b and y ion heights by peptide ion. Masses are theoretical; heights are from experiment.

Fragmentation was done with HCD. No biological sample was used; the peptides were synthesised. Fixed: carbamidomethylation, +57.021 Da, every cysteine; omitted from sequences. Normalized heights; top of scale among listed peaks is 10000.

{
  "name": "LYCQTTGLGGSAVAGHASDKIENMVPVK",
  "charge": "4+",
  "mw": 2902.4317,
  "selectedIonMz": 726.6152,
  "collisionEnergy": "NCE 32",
  "mass": [147.11,246.18,277.15,343.23,344.20,437.19,442.30,489.93,508.93,532.61,565.24,565.63,573.34,589.31,618.32,637.33,656.34,665.86,666.29,687.39,694.03,713.04,734.38,746.72,762.90,780.41,798.41,816.43,824.36,847.95,876.44,883.47,926.98,929.51,937.44,955.49,984.00,1040.55,1057.61,1069.06,1119.58,1170.10,1259.67,1330.70,1524.78],
  "intensity": [3230,729,2396,10000,312,2605,521,312,312,625,312,417,312,729,938,1146,2708,625,521,1042,1042,1042,938,625,2917,833,3855,1354,729,2188,729,2396,1459,521,417,2605,7500,1042,417,1875,1354,729,729,521,312],
  "assignment": ["y1","y2","b2","y3","y6 2+","b3","y4","y13 3+","y14 3+","y15 3+","b4","y16 3+","y5","y17 3+","y18 3+","y19 3+","y20 3+","y12 2+","b5","y6","y21 3+","y22 3+","y13 2+","y23 3+","y14 2+","y24 3+","y15 2+","y7","b7","y16 2+","y26 3+","y17 2+","y18 2+","y8","b8","y19 2+","y20 2+","y21 2+","y9","y22 2+","y23 2+","y24 2+","y11","y12","y14"]
}

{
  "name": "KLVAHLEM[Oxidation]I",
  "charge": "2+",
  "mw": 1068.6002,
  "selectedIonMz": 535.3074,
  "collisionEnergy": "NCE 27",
  "mass": [132.10,242.19,275.18,279.14,341.25,396.24,408.18,412.29,469.76,521.26,549.35,658.32,662.43,729.36,791.48,828.43,938.51,941.51],
  "intensity": [526,1053,263,4211,1578,2632,1053,1053,10000,1053,2896,2106,2632,2896,4473,5000,1316,3420],
  "assignment": ["y1","b2","b5 2+","y2","b3","b7 2+","y3","b4","b8 2+","y4","b5","y5","b6","y6","b7","y7","b8","y8"]
}

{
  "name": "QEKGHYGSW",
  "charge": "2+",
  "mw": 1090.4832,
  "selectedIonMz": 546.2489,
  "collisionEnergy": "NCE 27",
  "mass": [205.10,258.11,292.13,349.15,417.70,444.20,512.21,580.28,706.29,743.35,800.37,834.39,887.40],
  "intensity": [10000,1000,7998,3000,2000,5000,3999,2000,3000,1000,1000,5000,1000],
  "assignment": ["y1","b2","y2","y3","y7 2+","b8 2+","y4","b5","y6","b6","b7","y7","b8"]
}

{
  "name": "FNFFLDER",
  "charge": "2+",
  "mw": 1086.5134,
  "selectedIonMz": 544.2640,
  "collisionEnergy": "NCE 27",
  "mass": [175.12,262.12,304.16,409.19,413.71,419.19,470.73,532.27,556.26,679.34,826.41,940.45],
  "intensity": [600,8999,4399,2200,500,2400,200,6699,200,7300,10000,2000],
  "assignment": ["y1","b2","y2","b3","y6 2+","y3","y7 2+","y4","b4","y5","y6","y7"]
}

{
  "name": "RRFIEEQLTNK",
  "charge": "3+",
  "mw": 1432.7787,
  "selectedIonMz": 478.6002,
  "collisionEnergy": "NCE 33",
  "mass": [147.11,157.11,261.16,287.18,313.21,351.71,362.20,416.23,475.29,480.26,536.80,587.32,644.34,702.40,831.45,959.51],
  "intensity": [2100,200,1300,100,100,1200,600,3799,300,10000,3301,2100,2800,200,300,400],
  "assignment": ["y1","b2 2+","y2","b4 2+","b2","b5 2+","y3","b6 2+","y4","b7 2+","b8 2+","b9 2+","b10 2+","b5","b6","b7"]
}

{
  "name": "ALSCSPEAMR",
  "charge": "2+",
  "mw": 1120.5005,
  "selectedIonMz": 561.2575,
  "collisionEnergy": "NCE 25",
  "mass": [175.12,185.13,272.16,302.15,306.16,345.67,377.20,425.68,432.19,469.20,506.24,519.22,525.74,603.29,690.32,850.35,937.39],
  "intensity": [300,3701,1200,200,200,200,400,900,200,4199,200,400,900,6001,5498,2800,10000],
  "assignment": ["y1","b2","b3","y5 2+","y2","y6 2+","y3","y7 2+","b4","y8 2+","y4","b5","y9 2+","y5","y6","y7","y8"]
}

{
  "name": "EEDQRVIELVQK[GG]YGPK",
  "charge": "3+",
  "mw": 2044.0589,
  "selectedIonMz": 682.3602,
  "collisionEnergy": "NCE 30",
  "mass": [147.11,244.17,259.09,301.19,417.73,464.25,467.26,500.24,523.80,556.78,706.39,757.35,834.45,836.48,870.43,893.99,933.52,958.52,999.47,1046.60,1112.56,1175.64,1211.63],
  "intensity": [1700,1400,800,2900,1100,3401,1400,3601,800,1000,4700,1400,10000,1899,2000,4800,6299,1100,5698,2500,3899,1700,800],
  "assignment": ["y1","y2","b2","y3","y6 2+","y4","y7 2+","b8 2+","y8 2+","b9 2+","y5","b6","y6","y13 2+","b7","y14 2+","y7","y15 2+","b8","y8","b9","y9","b10"]
}

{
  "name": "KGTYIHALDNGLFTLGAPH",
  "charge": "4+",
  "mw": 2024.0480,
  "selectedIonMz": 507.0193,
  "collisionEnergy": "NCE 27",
  "mass": [156.08,247.64,253.13,298.16,324.17,350.69,371.70,381.19,386.21,390.87,450.23,494.27,500.27,511.27,557.29,563.32,585.80,595.32,642.34,715.88,742.39,766.40,771.41,884.50,1170.59],
  "intensity": [1000,600,4700,500,300,300,700,5601,200,100,100,2800,400,900,500,300,10000,2400,6201,1600,1000,1100,200,200,200],
  "assignment": ["y1","y5 2+","y2","y6 2+","y3","b6 2+","y7 2+","y4","b7 2+","b11 3+","b4","y5","b9 2+","b14 3+","b10 2+","b5","b11 2+","y6","b12 2+","b13 2+","y7","b14 2+","b7","b8","b11"]
}